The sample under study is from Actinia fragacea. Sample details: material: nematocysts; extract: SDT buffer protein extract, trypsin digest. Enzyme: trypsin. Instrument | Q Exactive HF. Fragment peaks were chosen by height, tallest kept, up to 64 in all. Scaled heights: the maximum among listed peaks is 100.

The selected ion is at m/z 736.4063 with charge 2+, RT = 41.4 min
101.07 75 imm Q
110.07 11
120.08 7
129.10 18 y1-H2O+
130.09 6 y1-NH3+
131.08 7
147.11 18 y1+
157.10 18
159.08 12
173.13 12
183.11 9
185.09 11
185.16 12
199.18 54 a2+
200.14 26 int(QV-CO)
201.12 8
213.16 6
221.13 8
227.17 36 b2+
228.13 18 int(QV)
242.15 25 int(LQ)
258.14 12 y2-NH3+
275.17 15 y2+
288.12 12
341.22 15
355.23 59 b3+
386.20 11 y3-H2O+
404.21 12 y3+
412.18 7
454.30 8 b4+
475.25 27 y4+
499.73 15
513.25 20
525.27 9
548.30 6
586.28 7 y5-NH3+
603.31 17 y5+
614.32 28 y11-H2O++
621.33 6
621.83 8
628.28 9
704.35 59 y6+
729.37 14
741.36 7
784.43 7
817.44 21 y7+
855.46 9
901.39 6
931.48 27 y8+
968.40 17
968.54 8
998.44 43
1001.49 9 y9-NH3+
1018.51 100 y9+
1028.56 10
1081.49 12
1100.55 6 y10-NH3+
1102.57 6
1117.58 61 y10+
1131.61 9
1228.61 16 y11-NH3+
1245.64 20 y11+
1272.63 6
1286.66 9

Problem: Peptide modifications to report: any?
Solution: No, there is none to report.

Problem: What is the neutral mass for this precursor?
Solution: The neutral mass is 1470.798 Da, from (m/z − 1.00728) × 2.

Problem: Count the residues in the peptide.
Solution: A total of 13 residues.

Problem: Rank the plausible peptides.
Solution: LLQVSNITQAEQK (confidence 99%)
Probably mixed in: VIQYLAHVSGGLSK (2+, m/z 736.42): b2+ 213.16, b3+ 341.22, y6+ 548.30, y8+ 784.43, y9+ 855.46, y10+ 968.54, y11+ 1131.61